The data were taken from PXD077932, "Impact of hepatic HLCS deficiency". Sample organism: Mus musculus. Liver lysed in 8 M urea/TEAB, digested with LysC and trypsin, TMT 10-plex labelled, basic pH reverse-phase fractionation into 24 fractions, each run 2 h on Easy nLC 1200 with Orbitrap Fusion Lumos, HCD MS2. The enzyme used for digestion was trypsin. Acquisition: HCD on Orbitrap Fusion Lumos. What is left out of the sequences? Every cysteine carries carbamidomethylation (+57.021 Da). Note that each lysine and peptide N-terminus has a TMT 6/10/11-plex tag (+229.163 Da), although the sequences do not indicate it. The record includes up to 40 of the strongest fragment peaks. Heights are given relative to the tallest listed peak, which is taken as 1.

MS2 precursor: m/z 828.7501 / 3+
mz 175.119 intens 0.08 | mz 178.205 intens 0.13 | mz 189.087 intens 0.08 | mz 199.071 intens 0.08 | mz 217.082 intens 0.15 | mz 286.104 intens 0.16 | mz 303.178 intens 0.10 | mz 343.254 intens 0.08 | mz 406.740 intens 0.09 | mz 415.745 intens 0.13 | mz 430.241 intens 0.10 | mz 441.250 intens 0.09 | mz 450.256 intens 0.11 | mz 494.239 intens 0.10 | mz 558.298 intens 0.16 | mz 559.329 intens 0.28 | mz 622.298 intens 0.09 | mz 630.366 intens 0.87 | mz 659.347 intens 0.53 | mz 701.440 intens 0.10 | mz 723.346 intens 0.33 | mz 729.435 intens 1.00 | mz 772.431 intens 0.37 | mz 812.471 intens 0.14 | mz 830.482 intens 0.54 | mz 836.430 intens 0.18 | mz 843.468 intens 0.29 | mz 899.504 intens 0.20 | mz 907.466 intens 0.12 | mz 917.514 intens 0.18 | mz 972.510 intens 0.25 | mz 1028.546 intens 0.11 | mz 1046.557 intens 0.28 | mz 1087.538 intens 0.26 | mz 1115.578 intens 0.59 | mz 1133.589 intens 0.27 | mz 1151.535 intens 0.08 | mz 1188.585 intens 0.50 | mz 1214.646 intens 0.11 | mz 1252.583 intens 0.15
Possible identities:
- LSEAVTSESVTDEAITQTM[+15.9949]AR: near certain, 99%
Mods: oxidation on M19
Chemical formula: C99[13C]4H175N26[15N]O41S
Calculated mass: 2483.2264 Da
Precursor mass error: +0.8 ppm
Matched intensity: 92%
Cleavages seen: 16 of 20
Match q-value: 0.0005
Protein: Threonine synthase-like 2 (Thnsl2, Q80W22)
Neutral mass: 2483.228 Da
Residues the ladder does not order: S2-E3, D12-E13, T18-A20
Peak identities:
mz 175.119 intens 0.08 y1 | mz 178.205 intens 0.13 ? | mz 189.087 intens 0.08 int(TS) | mz 199.071 intens 0.08 int(SE-H2O) | mz 217.082 intens 0.15 int(SE) | mz 286.104 intens 0.16 ? | mz 303.178 intens 0.10 ? | mz 343.254 intens 0.08 b1 | mz 406.740 intens 0.09 ? | mz 415.745 intens 0.13 ? | mz 430.241 intens 0.10 y4-CH4SO | mz 441.250 intens 0.09 ? | mz 450.256 intens 0.11 ? | mz 494.239 intens 0.10 y4 | mz 558.298 intens 0.16 y5-CH4SO | mz 559.329 intens 0.28 b3 | mz 622.298 intens 0.09 y5 | mz 630.366 intens 0.87 b4 | mz 659.347 intens 0.53 y6-CH4SO | mz 701.440 intens 0.10 a5 | mz 723.346 intens 0.33 y6 | mz 729.435 intens 1.00 b5 | mz 772.431 intens 0.37 y7-CH4SO | mz 812.471 intens 0.14 b6-H2O | mz 830.482 intens 0.54 b6 | mz 836.430 intens 0.18 y7 | mz 843.468 intens 0.29 y8-CH4SO | mz 899.504 intens 0.20 b7-H2O | mz 907.466 intens 0.12 y8 | mz 917.514 intens 0.18 b7 | mz 972.510 intens 0.25 y9-CH4SO | mz 1028.546 intens 0.11 b8-H2O | mz 1046.557 intens 0.28 b8 | mz 1087.538 intens 0.26 y10-CH4SO | mz 1115.578 intens 0.59 b9-H2O | mz 1133.589 intens 0.27 b9 | mz 1151.535 intens 0.08 y10 | mz 1188.585 intens 0.50 y11-CH4SO | mz 1214.646 intens 0.11 b10-H2O | mz 1252.583 intens 0.15 y11